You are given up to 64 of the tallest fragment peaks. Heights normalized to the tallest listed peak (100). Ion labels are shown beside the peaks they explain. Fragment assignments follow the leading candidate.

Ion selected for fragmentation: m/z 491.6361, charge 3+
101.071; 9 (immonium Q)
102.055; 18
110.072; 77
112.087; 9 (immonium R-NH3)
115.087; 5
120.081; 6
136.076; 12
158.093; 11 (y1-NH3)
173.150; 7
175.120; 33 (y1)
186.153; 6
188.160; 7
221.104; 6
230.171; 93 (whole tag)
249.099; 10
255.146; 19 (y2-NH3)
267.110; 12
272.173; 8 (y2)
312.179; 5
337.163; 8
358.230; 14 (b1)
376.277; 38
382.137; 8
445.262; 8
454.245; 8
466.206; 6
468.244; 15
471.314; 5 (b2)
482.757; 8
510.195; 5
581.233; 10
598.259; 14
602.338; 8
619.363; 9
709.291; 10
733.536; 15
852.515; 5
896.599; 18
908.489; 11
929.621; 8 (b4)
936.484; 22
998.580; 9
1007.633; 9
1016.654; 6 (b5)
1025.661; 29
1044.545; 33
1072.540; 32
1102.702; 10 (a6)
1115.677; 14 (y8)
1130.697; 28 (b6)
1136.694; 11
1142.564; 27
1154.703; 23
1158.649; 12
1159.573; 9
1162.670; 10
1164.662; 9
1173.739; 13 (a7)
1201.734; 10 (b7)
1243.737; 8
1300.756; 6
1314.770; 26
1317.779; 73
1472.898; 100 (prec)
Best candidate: [TMT6plex]-QLTK[TMT6plex]SNAPR (90%)
Modifications: a TMT 6/10/11-plex tag on the N-terminus and a TMT 6/10/11-plex tag on K4; Calculated mass: 1471.8877 Da; Mass error: -0.8 ppm; Bonds covered: 7 of 8; Neutral mass: 1471.886 Da; Order not shown by the fragments: T3-K4

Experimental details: The biological source of the sample is Homo sapiens. Cleavage enzyme: trypsin. Instrument: Q Exactive HF-X. Processing: isotope clusters collapsed and converted to charge 1; other peaks left as measured.